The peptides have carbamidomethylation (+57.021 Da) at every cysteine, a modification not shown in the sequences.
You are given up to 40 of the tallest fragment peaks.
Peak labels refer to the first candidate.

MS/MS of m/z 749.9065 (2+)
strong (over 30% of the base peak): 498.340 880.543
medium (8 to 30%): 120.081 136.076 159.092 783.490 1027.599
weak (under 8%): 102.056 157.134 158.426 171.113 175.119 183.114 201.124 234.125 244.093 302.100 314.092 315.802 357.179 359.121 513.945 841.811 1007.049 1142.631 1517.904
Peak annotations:
y1 +R	175.119
y4 +PLL	498.340
y6 +WV	783.490
y7 +P	880.543
y8 +F	1027.599
y9 +D	1142.631
b2 +IG	171.113
b4 +GE	357.179
GGE internal	244.093
GED internal	302.100
GGED internal	359.121
immonium E	102.056
immonium F	120.081
immonium W	159.092
Peptide call: IGGEDFPWVPLLR 99%
Theoretical neutral mass: 1497.7980 Da; Share of listed intensity explained: 80%; Backbone bonds with an ion: 7 of 12; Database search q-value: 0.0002; From protein: Uncharacterized protein (Tb11.18.0003, Q386T2); Taxon: Trypanosoma brucei; Order not shown by the fragments: I1-G2, G3-E4, W8-V9, P10-L12

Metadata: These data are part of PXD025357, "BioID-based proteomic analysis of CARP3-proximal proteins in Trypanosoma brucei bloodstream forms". Taxon: Trypanosoma brucei. Digest: trypsin. Data were collected on Q Exactive. Fragment peaks have been charge-reduced to 1+ wherever their charge could be determined.